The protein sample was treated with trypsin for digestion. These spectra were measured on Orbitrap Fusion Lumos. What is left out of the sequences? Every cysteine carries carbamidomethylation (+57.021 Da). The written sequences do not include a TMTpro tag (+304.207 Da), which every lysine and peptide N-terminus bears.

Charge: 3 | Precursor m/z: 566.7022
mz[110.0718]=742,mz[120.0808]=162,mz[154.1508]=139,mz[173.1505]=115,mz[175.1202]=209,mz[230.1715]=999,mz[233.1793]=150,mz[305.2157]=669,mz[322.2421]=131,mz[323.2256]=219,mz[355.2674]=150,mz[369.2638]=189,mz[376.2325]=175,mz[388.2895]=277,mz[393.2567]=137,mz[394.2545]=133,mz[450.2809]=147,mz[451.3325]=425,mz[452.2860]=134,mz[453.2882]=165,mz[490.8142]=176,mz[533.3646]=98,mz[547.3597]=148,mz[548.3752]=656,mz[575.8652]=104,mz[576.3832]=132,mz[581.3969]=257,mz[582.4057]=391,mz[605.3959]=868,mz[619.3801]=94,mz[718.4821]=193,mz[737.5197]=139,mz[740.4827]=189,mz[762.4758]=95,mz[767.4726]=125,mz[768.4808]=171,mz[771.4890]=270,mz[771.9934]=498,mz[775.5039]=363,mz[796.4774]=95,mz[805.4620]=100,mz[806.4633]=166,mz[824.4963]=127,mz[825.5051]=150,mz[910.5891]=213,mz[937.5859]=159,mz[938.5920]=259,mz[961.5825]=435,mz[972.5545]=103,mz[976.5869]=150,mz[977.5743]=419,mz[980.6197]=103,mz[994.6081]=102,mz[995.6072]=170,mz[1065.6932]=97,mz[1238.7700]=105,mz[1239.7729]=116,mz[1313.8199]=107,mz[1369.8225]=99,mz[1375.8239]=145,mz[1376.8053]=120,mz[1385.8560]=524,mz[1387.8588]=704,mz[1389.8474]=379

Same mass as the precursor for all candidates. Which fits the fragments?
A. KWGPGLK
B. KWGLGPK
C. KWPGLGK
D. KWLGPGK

The peptide is KWGLGPK (B).

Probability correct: 99%
Peak labels: 305.2157 is cleaved tag | 369.2638 is b1^2+ | 490.8142 is b3^2+ | 547.3597 is b4^2+ | 548.3752 is y2 | 575.8652 is b5^2+ | 605.3959 is y3 | 718.4821 is y4 | 737.5197 is b1 | 775.5039 is y5 | 961.5825 is y6 | 980.6197 is b3